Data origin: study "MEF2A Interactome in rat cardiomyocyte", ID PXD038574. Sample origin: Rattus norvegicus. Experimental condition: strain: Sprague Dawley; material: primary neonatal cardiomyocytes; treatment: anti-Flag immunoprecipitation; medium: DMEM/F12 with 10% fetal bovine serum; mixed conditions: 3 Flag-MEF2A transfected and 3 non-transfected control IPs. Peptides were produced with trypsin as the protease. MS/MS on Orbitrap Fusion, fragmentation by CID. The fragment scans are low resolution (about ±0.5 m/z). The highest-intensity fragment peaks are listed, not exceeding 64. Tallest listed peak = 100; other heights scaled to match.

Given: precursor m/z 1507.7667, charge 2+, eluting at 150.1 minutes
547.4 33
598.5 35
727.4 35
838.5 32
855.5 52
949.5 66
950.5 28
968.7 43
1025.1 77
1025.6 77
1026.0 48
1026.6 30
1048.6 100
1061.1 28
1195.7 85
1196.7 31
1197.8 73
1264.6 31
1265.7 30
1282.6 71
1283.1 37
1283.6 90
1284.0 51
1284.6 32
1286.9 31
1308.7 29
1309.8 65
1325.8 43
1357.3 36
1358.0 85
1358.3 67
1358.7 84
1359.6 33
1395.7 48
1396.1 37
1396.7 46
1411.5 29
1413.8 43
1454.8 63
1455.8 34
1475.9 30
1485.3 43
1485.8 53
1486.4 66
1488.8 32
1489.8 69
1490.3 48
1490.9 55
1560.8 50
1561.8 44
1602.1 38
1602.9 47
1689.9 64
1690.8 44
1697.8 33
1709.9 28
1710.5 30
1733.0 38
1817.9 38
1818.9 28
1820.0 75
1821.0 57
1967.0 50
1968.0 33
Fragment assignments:
ion	m/z
b2	547.4
y2	598.5
y3	727.4
y4	855.5
b7	949.5
b7 M+1	950.5
y5	968.7
b8	1048.6
b9	1195.7
b9 M+1	1196.7
y7	1197.8
b10	1282.6
y8-NH3	1308.7
y8	1325.8
b11	1413.8
y9	1454.8
y9 M+1	1455.8
b12	1560.8
b12 M+1	1561.8
y10	1602.1
y10 M+1	1602.9
b13	1689.9
b13 M+1	1690.8
y11	1733.0
b14	1817.9
b14 M+1	1818.9
y12	1820.0
y12 M+1	1821.0
y13	1967.0
y13 M+1	1968.0
Candidate sequences:
1) [iTRAQ8plex]-LEGGSSNVFSMFEQTQIQEFK[iTRAQ8plex] (prob. 0.99)
Mods: an iTRAQ 8-plex tag on the N-terminus and an iTRAQ 8-plex tag on K21; Theoretical neutral mass: 3013.5316 Da; Cleavages seen: 13 of 20; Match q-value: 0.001; Residues the ladder does not order: L1-E2, G3-N7, T15-Q16, F20-K21